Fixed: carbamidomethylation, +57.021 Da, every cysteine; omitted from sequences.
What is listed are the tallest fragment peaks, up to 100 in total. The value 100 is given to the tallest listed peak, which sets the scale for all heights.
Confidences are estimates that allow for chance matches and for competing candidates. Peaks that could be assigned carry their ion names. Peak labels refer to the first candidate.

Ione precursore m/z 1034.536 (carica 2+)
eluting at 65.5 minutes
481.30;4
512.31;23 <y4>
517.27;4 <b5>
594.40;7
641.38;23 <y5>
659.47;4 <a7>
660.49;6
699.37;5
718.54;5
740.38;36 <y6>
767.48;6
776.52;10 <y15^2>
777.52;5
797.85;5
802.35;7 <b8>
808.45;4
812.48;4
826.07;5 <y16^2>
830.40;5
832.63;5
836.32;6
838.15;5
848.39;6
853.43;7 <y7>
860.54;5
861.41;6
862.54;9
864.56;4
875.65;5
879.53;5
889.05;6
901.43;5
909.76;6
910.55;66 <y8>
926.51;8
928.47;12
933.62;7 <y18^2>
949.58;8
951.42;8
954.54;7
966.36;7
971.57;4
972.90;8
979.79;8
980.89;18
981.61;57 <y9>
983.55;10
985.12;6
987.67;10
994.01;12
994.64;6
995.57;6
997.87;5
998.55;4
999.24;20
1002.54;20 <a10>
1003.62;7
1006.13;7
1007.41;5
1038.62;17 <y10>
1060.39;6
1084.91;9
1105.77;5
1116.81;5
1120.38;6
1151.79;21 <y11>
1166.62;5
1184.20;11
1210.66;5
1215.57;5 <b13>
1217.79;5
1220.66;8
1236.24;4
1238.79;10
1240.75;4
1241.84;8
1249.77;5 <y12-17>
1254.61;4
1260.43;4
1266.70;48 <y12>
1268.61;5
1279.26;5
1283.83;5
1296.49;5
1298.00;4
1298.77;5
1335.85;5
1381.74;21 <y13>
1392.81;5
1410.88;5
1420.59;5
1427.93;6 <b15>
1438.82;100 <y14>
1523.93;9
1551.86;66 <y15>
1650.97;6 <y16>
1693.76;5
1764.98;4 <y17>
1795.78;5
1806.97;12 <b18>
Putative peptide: TTTNVLGDS[Formyl]LGAGIVEHLSR
Estimated confidence: 90%
PTMs: formylation on S9
Molecular formula: C87H146N26O32
Explained intensity: 55%

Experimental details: Organisms in this study: Mus musculus and Rattus norvegicus. Sample conditions: material: brain membrane fraction; treatment: affinity purification with anti-GBRG2; method: Orbitrap Elite, CID top10. The enzyme used for digestion was trypsin. Fragment m/z values are accurate only to about 0.5.